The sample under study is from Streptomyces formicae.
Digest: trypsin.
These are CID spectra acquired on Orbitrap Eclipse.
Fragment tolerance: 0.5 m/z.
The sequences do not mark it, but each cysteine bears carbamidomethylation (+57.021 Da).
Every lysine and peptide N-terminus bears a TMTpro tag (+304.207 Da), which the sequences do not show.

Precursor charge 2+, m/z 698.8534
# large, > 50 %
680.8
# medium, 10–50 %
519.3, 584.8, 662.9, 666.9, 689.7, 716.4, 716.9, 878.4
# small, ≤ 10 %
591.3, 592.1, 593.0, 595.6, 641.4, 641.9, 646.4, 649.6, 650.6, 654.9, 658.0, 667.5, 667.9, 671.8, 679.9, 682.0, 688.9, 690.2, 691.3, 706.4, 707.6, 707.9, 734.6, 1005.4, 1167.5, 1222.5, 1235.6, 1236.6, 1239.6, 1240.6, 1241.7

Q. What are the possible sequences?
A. {"SAQDGDTGSVR": "99%"}

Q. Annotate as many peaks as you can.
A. {"precursor-H2O++": 689.7, "y5": 519.3, "b6": 878.4, "y7": 691.3, "b4": 706.4, "b10": 1222.5}